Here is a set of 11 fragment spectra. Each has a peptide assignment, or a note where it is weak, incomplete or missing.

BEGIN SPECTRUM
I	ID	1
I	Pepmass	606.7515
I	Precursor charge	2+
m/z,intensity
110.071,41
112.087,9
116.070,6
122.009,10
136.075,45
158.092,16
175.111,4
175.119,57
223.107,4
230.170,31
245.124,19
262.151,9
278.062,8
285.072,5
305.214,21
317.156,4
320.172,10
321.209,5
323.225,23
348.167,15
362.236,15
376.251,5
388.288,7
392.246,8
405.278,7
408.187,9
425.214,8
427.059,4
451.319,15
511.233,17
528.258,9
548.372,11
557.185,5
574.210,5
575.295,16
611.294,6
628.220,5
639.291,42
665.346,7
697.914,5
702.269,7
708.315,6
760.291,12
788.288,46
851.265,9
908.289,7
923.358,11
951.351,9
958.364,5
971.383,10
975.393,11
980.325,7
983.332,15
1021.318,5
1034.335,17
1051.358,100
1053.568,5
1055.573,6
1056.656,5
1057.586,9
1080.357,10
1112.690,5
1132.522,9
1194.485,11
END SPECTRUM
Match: [+304.2071]-GC[+45.9877]QC[+45.9877]YSR
Confidence: strong, 90%
Also possible: none found
Interpreted peaks: 112.087 (imm(R-17)), 136.075 (imm(Y)), 158.092 (y1-17), 175.119 (y1), 245.124 (y2-17), 262.151 (y2), 305.214 (intact tag), 362.236 (b1), 408.187 (y3-17), 425.214 (y3), 427.059 (int C[+45.9877]QC[+45.9877]), 511.233 (b2), 557.185 (y4-17), 574.210 (y4), 611.294 (a3), 639.291 (b3), 702.269 (y5), 760.291 (a4), 788.288 (b4), 851.265 (y6), 923.358 (a5), 951.351 (b5)

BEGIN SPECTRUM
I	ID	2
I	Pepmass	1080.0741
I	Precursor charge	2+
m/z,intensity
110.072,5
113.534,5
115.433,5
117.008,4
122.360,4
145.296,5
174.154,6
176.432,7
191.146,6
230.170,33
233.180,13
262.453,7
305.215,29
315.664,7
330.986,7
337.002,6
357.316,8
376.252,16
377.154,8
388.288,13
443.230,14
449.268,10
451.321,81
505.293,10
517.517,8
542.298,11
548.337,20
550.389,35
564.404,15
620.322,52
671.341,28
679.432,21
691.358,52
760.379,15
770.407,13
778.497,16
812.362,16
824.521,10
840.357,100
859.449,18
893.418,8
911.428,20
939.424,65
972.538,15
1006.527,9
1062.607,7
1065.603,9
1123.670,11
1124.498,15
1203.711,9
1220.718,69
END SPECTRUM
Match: [+304.2071]-AEN[+0.9840]AC[+45.9877]VPPFTVEVK[+304.2071]
Confidence: strong, 90%
Also possible: none found
Interpreted peaks: 305.215 (intact tag), 376.252 (b1), 443.230 (int PPFT), 451.321 (y1), 505.293 (b2), 542.298 (int PPFTV), 550.389 (y2), 620.322 (b3), 671.341 (int PPFTVE), 679.432 (y3), 691.358 (b4), 778.497 (y4), 812.362 (a5), 840.357 (b5), 911.428 (a6), 939.424 (b6), 1123.670 (y7), 1220.718 (y8)

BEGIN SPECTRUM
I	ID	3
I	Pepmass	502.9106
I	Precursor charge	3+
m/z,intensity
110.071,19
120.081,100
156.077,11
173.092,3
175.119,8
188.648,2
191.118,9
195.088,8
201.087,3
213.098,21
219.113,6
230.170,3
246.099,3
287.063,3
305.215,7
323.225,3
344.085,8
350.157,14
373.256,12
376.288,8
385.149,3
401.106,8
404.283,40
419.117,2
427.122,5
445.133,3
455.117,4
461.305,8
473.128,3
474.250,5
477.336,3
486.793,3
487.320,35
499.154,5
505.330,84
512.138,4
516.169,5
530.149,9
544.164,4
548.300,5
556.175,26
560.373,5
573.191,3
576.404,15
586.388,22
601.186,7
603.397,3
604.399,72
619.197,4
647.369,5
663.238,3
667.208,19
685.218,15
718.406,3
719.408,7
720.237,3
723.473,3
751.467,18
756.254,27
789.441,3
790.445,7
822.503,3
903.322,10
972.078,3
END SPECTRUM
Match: [+304.2071]-VTVFAEGC[+45.9877]HGH
Confidence: strong, 90%
Also possible: none found
Interpreted peaks: 110.071 (imm(H)), 120.081 (imm(F)), 156.077 (y1), 173.092 (int AE-28), 191.118 (int FA-28), 195.088 (y2-18), 201.087 (int AE), 213.098 (y2), 219.113 (int FA), 287.063 (int C[+45.9877]H), 305.215 (intact tag), 344.085 (int GC[+45.9877]H), 350.157 (y3), 376.288 (a1), 401.106 (int GC[+45.9877]HG), 404.283 (b1), 473.128 (int EGC[+45.9877]H), 477.336 (a2), 487.320 (b2-18), 499.154 (y4), 505.330 (b2), 556.175 (y5), 576.404 (a3), 586.388 (b3-18), 604.399 (b3), 667.208 (y6-18), 685.218 (y6), 723.473 (a4), 751.467 (b4), 756.254 (y7), 822.503 (b5), 903.322 (y8)

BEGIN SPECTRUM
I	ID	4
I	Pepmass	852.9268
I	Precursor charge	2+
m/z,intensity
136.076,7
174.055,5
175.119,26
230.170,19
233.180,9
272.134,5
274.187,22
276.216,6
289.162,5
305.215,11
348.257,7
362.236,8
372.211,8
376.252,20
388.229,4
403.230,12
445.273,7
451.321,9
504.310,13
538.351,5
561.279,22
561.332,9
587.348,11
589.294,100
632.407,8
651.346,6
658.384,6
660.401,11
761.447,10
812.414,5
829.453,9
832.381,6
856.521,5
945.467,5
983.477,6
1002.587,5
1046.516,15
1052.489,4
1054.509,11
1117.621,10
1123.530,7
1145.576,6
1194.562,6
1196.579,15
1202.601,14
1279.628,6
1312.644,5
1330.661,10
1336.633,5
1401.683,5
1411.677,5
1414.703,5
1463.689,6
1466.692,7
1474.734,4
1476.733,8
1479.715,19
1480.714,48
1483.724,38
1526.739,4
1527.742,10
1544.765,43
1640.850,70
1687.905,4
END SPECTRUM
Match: (+304.21)-GM(+15.99)AAAGNYAW(+3.99)VNR
Confidence: weak, 40%
Also possible: another sequence or form, weak, 60%
Interpreted peaks: 136.076 (imm(Y)), 175.119 (y1), 272.134 (y2-17), 289.162 (y2), 305.215 (intact tag), 362.236 (b1), 388.229 (y3), 445.273 (b2-64), 561.279 (y4-17), 587.348 (b4-64), 651.346 (b4), 658.384 (b5-64), 812.414 (y6), 829.453 (b7-64), 983.477 (y8), 1054.509 (y9), 1196.579 (y11)

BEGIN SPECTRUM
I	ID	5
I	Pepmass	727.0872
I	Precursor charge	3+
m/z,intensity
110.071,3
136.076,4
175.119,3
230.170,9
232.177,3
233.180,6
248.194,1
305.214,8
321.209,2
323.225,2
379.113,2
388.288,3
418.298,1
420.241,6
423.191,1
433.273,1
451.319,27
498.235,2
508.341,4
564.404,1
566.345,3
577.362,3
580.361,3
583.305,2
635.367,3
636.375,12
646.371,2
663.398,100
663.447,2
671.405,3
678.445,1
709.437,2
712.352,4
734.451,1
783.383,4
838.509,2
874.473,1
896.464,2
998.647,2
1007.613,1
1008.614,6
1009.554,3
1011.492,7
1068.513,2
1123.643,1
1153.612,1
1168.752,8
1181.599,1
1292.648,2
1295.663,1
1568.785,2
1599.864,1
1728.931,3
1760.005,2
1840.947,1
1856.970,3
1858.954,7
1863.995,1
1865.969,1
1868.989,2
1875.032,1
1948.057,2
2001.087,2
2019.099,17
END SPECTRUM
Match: (+304.21)-DYEALN(+0.98)GLK(+304.21)DK(+304.21)
Confidence: very strong, 99%
Also possible: none found
Interpreted peaks: 136.076 (imm(Y)), 305.214 (intact tag), 420.241 (b1), 451.319 (y1), 566.345 (y2), 583.305 (b2), 712.352 (b3), 734.451 (y8^2), 783.383 (b4), 896.464 (b5), 998.647 (y3), 1011.492 (b6), 1068.513 (b7), 1168.752 (y5), 1181.599 (b8), 1728.931 (b10), 1760.005 (y10)

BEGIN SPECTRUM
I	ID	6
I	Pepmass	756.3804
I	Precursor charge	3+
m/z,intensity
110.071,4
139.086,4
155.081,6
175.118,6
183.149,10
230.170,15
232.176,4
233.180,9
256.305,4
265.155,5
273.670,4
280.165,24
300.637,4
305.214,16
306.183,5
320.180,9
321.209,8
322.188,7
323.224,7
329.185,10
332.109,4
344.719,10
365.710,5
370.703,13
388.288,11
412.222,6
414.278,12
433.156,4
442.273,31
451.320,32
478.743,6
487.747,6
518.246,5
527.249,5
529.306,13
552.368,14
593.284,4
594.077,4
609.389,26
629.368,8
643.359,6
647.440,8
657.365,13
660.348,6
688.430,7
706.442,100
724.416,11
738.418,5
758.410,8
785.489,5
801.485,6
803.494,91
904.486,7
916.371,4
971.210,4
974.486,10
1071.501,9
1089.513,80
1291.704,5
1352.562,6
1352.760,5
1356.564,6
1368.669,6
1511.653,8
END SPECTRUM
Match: [+304.2071]-HSQTTDDP[+15.9949]LC[+45.9877]PPGTK[+304.2071]
Confidence: weak, 40%
Also possible: another sequence or form, weak, 60%
Interpreted peaks: 110.071 (imm(H)), 155.081 (int PG), 265.155 (b2^2), 305.214 (intact tag), 320.180 (b3-18^2), 329.185 (b3^2), 332.109 (int TDD), 344.719 (y4-18^2), 370.703 (b4-18^2), 414.278 (a1), 433.156 (int TTDD), 442.273 (b1), 451.320 (y1), 478.743 (b6-18^2), 487.747 (b6^2), 529.306 (b2), 552.368 (y2), 609.389 (y3), 629.368 (a3), 657.365 (b3), 688.430 (y4-18), 706.442 (y4), 758.410 (b4), 785.489 (y5-18), 803.494 (y5), 974.486 (b6), 1071.501 (b7-18), 1089.513 (b7)

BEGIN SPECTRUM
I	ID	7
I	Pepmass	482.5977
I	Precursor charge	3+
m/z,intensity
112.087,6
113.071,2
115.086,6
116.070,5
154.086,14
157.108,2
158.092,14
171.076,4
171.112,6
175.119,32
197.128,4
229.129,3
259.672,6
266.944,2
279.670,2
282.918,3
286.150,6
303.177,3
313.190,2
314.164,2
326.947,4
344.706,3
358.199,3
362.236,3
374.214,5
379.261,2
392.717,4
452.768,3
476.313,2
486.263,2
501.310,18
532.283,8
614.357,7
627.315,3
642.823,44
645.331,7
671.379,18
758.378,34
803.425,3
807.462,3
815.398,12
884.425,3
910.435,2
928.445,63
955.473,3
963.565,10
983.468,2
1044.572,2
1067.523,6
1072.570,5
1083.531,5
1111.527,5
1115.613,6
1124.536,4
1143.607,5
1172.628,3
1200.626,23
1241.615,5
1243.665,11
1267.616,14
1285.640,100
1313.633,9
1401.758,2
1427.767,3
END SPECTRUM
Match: (+304.21)-GRP(+15.99)GP(+15.99)P(+15.99)GTAGAR
Confidence: strong, 90%
Also possible: none found
Interpreted peaks: 112.087 (imm(R-17)), 157.108 (y1-18), 158.092 (y1-17), 171.076 (int P(+15.99)G), 175.119 (y1), 229.129 (y2-17), 259.672 (b2^2), 286.150 (y3-17), 303.177 (y3), 314.164 (y7-18^2), 344.706 (b4^2), 362.236 (b1), 374.214 (y4), 392.717 (b5-17^2), 486.263 (b7^2), 501.310 (b2-17), 532.283 (y6), 614.357 (b3-17), 627.315 (y7-18), 645.331 (y7), 671.379 (b4-17), 758.378 (y8), 815.398 (y9), 910.435 (y10-18), 928.445 (y10), 1044.572 (a8), 1067.523 (y11-17), 1072.570 (b8), 1115.613 (a9), 1143.607 (b9), 1172.628 (a10), 1200.626 (b10)

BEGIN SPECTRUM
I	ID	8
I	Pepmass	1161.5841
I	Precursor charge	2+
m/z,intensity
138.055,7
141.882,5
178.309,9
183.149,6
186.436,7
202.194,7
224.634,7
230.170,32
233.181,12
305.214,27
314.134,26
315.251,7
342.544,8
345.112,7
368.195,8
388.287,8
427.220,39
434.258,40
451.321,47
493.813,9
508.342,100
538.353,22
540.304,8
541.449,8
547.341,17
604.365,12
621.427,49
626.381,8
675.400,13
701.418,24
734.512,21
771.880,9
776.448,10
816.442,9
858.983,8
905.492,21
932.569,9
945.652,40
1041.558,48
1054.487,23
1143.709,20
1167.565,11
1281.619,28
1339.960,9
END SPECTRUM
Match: [+304.2071]-ELGATEC[+45.9877]INPQDYSK[+304.2071]
Confidence: strong, 90%
Also possible: none found
Interpreted peaks: 305.214 (intact tag), 434.258 (b1), 451.321 (y1), 538.353 (y2), 547.341 (b2), 604.365 (b3), 675.400 (b4), 701.418 (y3), 776.448 (b5), 816.442 (y4), 905.492 (b6), 1041.558 (y6), 1054.487 (b7), 1167.565 (b8), 1281.619 (b9)

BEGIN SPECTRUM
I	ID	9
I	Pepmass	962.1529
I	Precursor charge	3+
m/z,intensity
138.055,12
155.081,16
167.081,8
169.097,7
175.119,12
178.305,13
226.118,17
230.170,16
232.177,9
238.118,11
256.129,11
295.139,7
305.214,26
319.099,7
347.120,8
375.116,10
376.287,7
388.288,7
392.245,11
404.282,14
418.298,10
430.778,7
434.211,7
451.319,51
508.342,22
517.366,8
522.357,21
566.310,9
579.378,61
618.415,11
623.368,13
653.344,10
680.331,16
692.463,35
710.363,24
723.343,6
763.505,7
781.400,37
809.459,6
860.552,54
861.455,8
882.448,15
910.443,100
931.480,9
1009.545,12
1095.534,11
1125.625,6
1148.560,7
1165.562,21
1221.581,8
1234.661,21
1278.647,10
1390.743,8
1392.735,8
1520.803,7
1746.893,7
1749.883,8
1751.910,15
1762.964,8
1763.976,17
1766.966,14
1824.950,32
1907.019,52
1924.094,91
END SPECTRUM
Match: [+304.2071]-SSSSGAEPSALGGGGGSPGAC[+45.9877]PALGAK[+304.2071]
Confidence: strong, 90%
Also possible: none found
Interpreted peaks: 155.081 (int PG), 169.097 (int PA), 226.118 (int PGA), 238.118 (int PSA-18), 256.129 (int PSA), 305.214 (intact tag), 375.116 (int PGAC[+45.9877]), 392.245 (b1), 430.778 (y6^2), 451.319 (y1), 522.357 (y2), 566.310 (b3), 579.378 (y3), 653.344 (b4), 692.463 (y4), 710.363 (b5), 763.505 (y5), 781.400 (b6), 860.552 (y6), 882.448 (a7), 910.443 (b7), 1009.545 (y7), 1165.562 (b10), 1234.661 (y10), 1278.647 (b11)

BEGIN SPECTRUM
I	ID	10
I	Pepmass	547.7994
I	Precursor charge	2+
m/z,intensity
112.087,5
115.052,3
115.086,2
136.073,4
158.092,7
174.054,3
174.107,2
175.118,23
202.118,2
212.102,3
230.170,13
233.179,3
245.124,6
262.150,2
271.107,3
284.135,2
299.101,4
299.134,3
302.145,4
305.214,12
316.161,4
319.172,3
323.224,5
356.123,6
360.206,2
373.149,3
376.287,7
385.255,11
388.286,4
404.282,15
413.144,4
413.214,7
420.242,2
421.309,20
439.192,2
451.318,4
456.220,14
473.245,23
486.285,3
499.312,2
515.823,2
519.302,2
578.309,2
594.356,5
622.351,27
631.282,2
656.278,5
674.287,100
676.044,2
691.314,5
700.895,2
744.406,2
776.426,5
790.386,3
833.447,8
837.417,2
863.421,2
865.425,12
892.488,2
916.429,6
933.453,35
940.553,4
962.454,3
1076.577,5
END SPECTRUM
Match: (+304.21)-VW(+31.99)PGGSR
Confidence: strong, 90%
Also possible: none found
Interpreted peaks: 112.087 (imm(R-17)), 115.052 (int GG), 158.092 (y1-17), 175.118 (y1), 212.102 (int PGG), 245.124 (y2-17), 262.150 (y2), 299.134 (int PGGS), 302.145 (y3-17), 305.214 (intact tag), 319.172 (y3), 373.149 (int W(+31.99)PG), 376.287 (a1), 404.282 (b1), 456.220 (y5-17), 473.245 (y5), 594.356 (a2), 622.351 (b2), 674.287 (y6-17), 691.314 (y6), 776.426 (b4), 833.447 (b5)

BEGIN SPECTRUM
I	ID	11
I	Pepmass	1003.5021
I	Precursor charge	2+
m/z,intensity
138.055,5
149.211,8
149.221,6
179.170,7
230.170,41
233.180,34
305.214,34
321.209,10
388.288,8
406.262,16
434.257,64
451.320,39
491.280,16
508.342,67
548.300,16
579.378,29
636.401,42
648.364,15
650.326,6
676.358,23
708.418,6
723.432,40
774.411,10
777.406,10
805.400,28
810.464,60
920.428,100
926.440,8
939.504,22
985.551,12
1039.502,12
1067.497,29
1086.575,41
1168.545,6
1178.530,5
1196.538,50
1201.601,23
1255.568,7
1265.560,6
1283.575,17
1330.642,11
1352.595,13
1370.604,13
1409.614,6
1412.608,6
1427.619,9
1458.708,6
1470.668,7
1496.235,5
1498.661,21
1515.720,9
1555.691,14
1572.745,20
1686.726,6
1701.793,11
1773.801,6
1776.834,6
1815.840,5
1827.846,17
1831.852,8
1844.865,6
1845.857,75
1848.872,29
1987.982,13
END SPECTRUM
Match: (+304.21)-EGGQEDFESSGAGK(+304.21)
Confidence: very strong, 99%
Also possible: none found
Interpreted peaks: 305.214 (intact tag), 406.262 (a1), 434.257 (b1), 451.320 (y1), 491.280 (b2), 508.342 (y2), 548.300 (b3), 579.378 (y3), 636.401 (y4), 648.364 (a4), 676.358 (b4), 723.432 (y5), 777.406 (a5), 805.400 (b5), 810.464 (y6), 920.428 (b6), 939.504 (y7), 1039.502 (a7), 1067.497 (b7), 1086.575 (y8), 1168.545 (a8), 1178.530 (b8-18), 1196.538 (b8), 1201.601 (y9), 1255.568 (a9), 1265.560 (b9-18), 1283.575 (b9), 1330.642 (y10), 1352.595 (b10-18), 1370.604 (b10), 1409.614 (b11-18), 1427.619 (b11), 1458.708 (y11), 1470.668 (a12), 1498.661 (b12), 1515.720 (y12), 1555.691 (b13), 1572.745 (y13)

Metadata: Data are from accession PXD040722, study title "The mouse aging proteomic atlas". The biological material was derived from Mus musculus. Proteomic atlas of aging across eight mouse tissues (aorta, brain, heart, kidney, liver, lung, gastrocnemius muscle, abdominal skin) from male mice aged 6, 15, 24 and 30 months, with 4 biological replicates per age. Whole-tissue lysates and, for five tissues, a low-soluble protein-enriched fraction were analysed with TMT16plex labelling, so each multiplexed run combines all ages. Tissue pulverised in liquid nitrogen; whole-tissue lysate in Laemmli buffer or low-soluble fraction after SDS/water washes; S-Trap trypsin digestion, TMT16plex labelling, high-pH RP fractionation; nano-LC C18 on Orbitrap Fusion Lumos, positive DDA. The digestion used trypsin. The mass spectrometer was Orbitrap Fusion Lumos.